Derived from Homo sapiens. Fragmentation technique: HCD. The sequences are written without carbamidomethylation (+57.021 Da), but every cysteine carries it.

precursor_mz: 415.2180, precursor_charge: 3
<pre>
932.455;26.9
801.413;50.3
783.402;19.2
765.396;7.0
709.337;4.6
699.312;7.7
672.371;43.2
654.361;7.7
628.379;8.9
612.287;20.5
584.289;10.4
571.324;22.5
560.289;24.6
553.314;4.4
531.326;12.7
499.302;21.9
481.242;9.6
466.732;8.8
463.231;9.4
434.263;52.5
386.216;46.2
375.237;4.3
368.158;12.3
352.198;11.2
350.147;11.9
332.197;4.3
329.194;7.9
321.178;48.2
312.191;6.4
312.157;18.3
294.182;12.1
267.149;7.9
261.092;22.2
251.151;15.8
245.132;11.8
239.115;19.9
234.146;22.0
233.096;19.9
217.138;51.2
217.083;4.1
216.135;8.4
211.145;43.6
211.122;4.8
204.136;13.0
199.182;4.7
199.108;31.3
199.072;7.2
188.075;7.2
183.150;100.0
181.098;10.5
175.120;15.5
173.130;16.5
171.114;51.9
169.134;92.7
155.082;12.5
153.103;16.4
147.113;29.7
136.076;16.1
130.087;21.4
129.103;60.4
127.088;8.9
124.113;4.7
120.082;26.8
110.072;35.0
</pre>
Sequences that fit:
1. TPLMETHLSSK (confidence 99%)
Elemental formula: C53H90N14O18S | Calculated monoisotopic mass: 1242.6278 Da | Stretches of unproven order: T1-P2
Fragment annotation: 110.072 imm H, 129.103 y1-H2O, 130.087 y1-NH3, 147.113 y1, 171.114 a2, 181.098 b2-H2O, 199.108 b2, 216.135 y2-H2O, 234.146 y2, 294.182 b3-H2O, 312.191 b3, 321.178 y3, 350.147 ETH-H2O internal, 352.198 THL internal, 368.158 ETH internal, 434.263 y4, 466.732 y8++, 481.242 ETHL internal, 553.314 y5-H2O, 571.324 y5, 654.361 y6-H2O, 672.371 y6, 709.337 PLMETH internal, 783.402 y7-H2O, 801.413 y7, 932.455 y8